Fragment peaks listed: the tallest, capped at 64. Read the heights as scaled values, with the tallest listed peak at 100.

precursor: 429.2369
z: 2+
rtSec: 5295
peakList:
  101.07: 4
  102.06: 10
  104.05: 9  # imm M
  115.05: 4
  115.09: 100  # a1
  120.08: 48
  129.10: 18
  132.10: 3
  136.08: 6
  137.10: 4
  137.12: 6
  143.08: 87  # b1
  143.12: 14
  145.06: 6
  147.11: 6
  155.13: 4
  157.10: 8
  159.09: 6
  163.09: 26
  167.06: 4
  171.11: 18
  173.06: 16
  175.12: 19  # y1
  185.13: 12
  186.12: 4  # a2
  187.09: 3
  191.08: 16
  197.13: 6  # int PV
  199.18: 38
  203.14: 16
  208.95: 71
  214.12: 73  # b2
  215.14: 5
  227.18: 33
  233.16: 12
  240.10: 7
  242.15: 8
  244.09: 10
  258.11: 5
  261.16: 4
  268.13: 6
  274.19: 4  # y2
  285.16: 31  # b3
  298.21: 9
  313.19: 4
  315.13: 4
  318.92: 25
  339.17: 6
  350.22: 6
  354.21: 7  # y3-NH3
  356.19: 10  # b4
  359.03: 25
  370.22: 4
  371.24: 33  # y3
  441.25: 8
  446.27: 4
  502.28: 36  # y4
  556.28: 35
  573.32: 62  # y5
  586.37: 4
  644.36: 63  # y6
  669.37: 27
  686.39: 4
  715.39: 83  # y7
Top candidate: [+43.0058]-VAAAMPVR
Estimated probability: 99%
PTMs: carbamylation on the N-terminus; Calculated mass: 856.4589 Da; Explained intensity: 50%; Protein match: SNW domain-containing protein 1 (SNW1, Q13573); Position in protein: 159-166; Organism: Homo sapiens

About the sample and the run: This sample is of Homo sapiens origin. Sample conditions: material: cells; strain: 143B.TK- and its rho0 derivative (mixed); method: SILAC labelling, Q Exactive; silac mix: rho0 cells versus parental 143B.TK- cells. The proteins underwent trypsin digestion. Precursors were fragmented using HCD.